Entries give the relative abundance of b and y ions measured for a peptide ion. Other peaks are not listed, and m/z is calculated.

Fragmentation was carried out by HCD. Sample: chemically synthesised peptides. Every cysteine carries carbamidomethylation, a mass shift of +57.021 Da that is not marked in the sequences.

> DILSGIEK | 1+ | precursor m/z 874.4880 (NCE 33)
	147.113  13 [y1]
	229.118  63 [b2]
	276.155  45 [y2]
	342.202  41 [b3]
	389.239  24 [y3]
	429.234  13 [b4]
	446.261  56 [y4]
	486.256  51 [b5]
	533.293  100 [y5]
	599.340  16 [b6]
	646.377  57 [y6]
	728.383  6 [b7]
	759.461  16 [y7]

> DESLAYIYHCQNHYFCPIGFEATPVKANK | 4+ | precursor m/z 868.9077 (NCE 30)
	147.113  6 [y1]
	245.077  48 [b2]
	261.156  8 [y2]
	328.708  23 [y6^2]
	332.109  38 [b3]
	332.193  15 [y3]
	379.232  10 [y7^2]
	414.751  3 [y8^2]
	445.193  8 [b4]
	460.288  21 [y4]
	479.272  6 [y9^2]
	516.230  13 [b5]
	552.806  6 [y10^2]
	559.356  5 [y5]
	581.317  5 [y11^2]
	656.409  100 [y6]
	679.293  8 [b6]
	686.385  12 [y13^2]
	701.289  3 [b16^3]
	747.820  2 [b12^2]
	757.457  30 [y7]
	766.401  5 [y14^2]
	792.377  4 [b7]
	816.349  9 [b13^2]
	828.494  33 [y8]
	840.063  4 [y21^3]
	894.418  5 [y22^3]
	897.881  8 [b14^2]
	932.112  5 [y23^3]
	957.536  22 [y9]
	971.415  13 [b15^2]
	986.467  8 [y24^3]
	1010.146  7 [y25^3]
	1047.841  2 [y26^3]
	1051.430  46 [b16^2]
	1076.851  3 [y27^3]
	1092.500  3 [b9]
	1104.605  9 [y10]
	1156.499  12 [b18^2]
	1161.626  38 [y11]
	1185.009  26 [b19^2]
	1258.544  6 [b20^2]
	1274.710  2 [y12]
	1323.065  5 [b21^2]
	1371.763  11 [y13]
	1494.632  4 [b12]
	1631.691  1 [b13]

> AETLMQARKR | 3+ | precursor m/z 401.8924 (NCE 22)
	175.119  2 [y1]
	201.087  14 [b2]
	302.135  2 [b3]
	329.709  2 [y5^2]
	395.229  9 [y6^2]
	451.771  13 [y7^2]
	502.295  100 [y8^2]
	566.816  13 [y9^2]

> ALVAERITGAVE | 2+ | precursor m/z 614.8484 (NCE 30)
	148.060  49 [y1]
	185.128  49 [b2]
	247.129  41 [y2]
	284.197  38 [b3]
	318.166  2 [y3]
	355.234  4 [b4]
	375.187  3 [y4]
	456.269  9 [b9^2]
	476.235  4 [y5]
	491.788  9 [b10^2]
	640.378  8 [b6]
	745.420  7 [y7]
	753.462  11 [b7]
	854.509  17 [b8]
	874.463  17 [y8]
	911.531  17 [b9]
	945.500  56 [y9]
	982.568  100 [b10]
	1044.568  39 [y10]
	1081.636  30 [b11]

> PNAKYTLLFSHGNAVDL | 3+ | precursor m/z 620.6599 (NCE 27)
	132.102  70 [y1]
	212.103  11 [b2]
	247.129  100 [y2]
	283.140  15 [b3]
	346.197  2 [y3]
	394.719  5 [b7^2]
	411.235  11 [b4]
	451.261  5 [b8^2]
	568.311  2 [b10^2]
	574.298  8 [b5]
	593.317  6 [y11^2]
	636.840  5 [b11^2]
	665.351  7 [b12^2]
	675.346  6 [b6]
	722.373  31 [b13^2]
	757.891  95 [b14^2]
	788.430  13 [b7]
	789.420  5 [y14^2]
	807.425  46 [b15^2]
	864.939  57 [b16^2]
	901.514  8 [b8]
	959.458  3 [y9]
	1048.583  5 [b9]
	1135.615  2 [b10]

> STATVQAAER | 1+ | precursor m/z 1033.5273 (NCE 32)
	175.119  100 [y1]
	260.124  4 [b3]
	304.162  5 [y2]
	361.172  31 [b4]
	375.199  10 [y3]
	446.236  13 [y4]
	460.240  10 [b5]
	574.294  8 [y5]
	588.299  9 [b6]
	659.336  17 [b7]
	673.363  10 [y6]
	730.373  9 [b8]
	774.410  5 [y7]
	845.448  8 [y8]

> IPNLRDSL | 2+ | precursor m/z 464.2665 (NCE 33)
	132.102  8 [y1]
	211.144  3 [b2]
	219.134  4 [y2]
	325.187  2 [b3]
	398.719  3 [b7^2]
	407.725  100 [y7^2]
	490.262  7 [y4]
	603.346  20 [y5]
	717.389  66 [y6]
	796.431  2 [b7]
	814.442  84 [y7]

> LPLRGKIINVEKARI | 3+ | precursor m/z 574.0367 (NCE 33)
	132.102  6 [y1]
	211.144  6 [b2]
	288.203  4 [y2]
	333.227  8 [b6^2]
	358.227  8 [y6^2]
	359.240  18 [y3]
	389.769  46 [b7^2]
	415.248  30 [y7^2]
	446.311  32 [b8^2]
	471.790  16 [y8^2]
	480.329  4 [b4]
	487.335  40 [y4]
	503.332  18 [b9^2]
	528.332  6 [y9^2]
	552.866  16 [b10^2]
	616.378  100 [y5]
	617.388  26 [b11^2]
	620.890  4 [y11^2]
	665.446  28 [b6]
	715.446  48 [y6]
	755.483  14 [y13^2]
	778.530  42 [b7]
	804.009  54 [y14^2]
	829.489  70 [y7]
	891.614  16 [b8]
	942.573  16 [y8]
	1005.657  8 [b9]